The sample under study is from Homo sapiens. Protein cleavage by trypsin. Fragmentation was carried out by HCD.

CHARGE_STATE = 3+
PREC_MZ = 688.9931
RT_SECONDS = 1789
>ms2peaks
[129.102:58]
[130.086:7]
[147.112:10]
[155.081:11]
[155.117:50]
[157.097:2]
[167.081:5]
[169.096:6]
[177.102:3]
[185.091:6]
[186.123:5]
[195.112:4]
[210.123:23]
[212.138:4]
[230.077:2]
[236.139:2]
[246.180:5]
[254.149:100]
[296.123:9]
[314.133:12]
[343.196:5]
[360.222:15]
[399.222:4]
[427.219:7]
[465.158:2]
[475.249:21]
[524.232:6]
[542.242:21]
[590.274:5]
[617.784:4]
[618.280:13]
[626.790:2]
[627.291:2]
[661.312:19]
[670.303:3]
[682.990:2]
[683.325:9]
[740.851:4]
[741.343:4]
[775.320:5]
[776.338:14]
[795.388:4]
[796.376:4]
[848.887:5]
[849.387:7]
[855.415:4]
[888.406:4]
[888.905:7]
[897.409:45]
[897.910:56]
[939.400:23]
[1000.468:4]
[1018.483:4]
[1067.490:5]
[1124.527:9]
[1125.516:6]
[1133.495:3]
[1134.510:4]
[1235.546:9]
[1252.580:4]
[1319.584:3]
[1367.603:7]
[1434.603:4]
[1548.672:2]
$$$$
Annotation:
- 147.112: y1
- 246.180: y2
- 360.222: y3
- 475.249: y4
- 590.274: y5
- 661.312: y6
- 776.338: y7
- 939.400: y8
- 1067.490: y9
- 1124.527: y10
- 1252.580: y11
- 626.790: y11²⁺
- 1367.603: y12
- 740.851: y13²⁺
- 848.887: y15²⁺
- 897.409: y16²⁺
- 129.102: y1-H2O
- 130.086: y1-NH3
- 343.196: y3-NH3
- 1235.546: y11-NH3
- 617.784: y11-H2O²⁺
- 618.280: y11-NH3²⁺
- 888.406: y16-H2O²⁺
- 254.149: b2-H2O
- 795.388: b7-H2O
- 796.376: b7-NH3
- 682.990: precursor-H2O³⁺
- 157.097: PS-CO internal
- 167.081: PS-H2O internal
- 185.091: PS internal
- 186.123: GK internal
- 230.077: DN internal
- 296.123: PSE-H2O internal
- 314.133: PSE internal
- 427.219: PSEL internal
- 465.158: YDAD internal
- 542.242: PSELD internal
- 670.303: PSELDQ internal
- 627.291: y11²⁺ 13C
- 849.387: y15²⁺ 13C
- 888.905: y16-H2O²⁺ 13C
- 897.910: y16²⁺ 13C
Suggested sequence: [Acetyl]-TKPSELDQGKYDADDNVK (99%)
Chemical formula: C87H137N23O35
Calculated monoisotopic mass: 2063.9647 Da
Explained intensity: 77%
Bond coverage: 15 of 17
Order taken from the database: T1-K2, S4-E5